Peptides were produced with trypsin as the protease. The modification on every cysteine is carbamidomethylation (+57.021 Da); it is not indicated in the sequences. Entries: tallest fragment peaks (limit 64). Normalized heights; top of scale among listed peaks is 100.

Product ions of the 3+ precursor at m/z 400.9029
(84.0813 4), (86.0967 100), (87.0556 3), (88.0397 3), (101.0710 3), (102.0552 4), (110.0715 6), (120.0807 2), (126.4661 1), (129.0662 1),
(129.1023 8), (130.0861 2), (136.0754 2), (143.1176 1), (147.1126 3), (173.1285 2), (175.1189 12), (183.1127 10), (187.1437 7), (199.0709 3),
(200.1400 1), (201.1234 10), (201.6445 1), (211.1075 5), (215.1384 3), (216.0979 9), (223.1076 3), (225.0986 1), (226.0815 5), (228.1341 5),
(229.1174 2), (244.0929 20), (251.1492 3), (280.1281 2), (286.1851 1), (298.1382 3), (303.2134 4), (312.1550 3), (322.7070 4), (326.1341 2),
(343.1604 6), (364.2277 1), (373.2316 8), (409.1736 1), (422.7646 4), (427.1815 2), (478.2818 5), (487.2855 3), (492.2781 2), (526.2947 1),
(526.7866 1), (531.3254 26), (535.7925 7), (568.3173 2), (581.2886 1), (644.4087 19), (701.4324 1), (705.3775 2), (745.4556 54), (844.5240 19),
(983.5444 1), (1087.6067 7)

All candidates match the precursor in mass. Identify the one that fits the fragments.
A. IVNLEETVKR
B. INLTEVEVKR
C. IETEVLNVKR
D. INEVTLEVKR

Final answer: D, INEVTLEVKR.

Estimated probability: 0.99
Assignments:
| m/z | ion |
|---|---|
| 86.0967 | imm(L/I) |
| 745.4556 | y6 |
| 531.3254 | y4 |
| 244.0929 | internal NE |
| 844.5240 | y7 |
| 644.4087 | y5 |
| 175.1189 | y1 |
| 201.1234 | internal VT |
| 183.1127 | internal VT-H2O |
| 216.0979 | internal NE-CO |
| 373.2316 | y6++ |
| 187.1437 | internal TL-CO |
| 1087.6067 | y9 |
| 535.7925 | y9-NH3++ |
| 343.1604 | internal NEV |
| 478.2818 | y8-H2O++ |
| 228.1341 | b2 |
| 226.0815 | internal NE-H2O |
| 211.1075 | b2-NH3 |
| 102.0552 | imm(E) |
| 84.0813 | imm(K-NH3) |
| 422.7646 | y7++ |
| 322.7070 | y5++ |
| 303.2134 | y2 |
| 215.1384 | internal TL |
| 487.2855 | y8++ |
| 87.0556 | imm(N) |
| 229.1174 | internal EV |
| 173.1285 | internal VT-CO |
| 201.6445 | y3++ |
| 364.2277 | y6-H2O++ |
| 200.1400 | a2 |
| 286.1851 | y2-NH3 |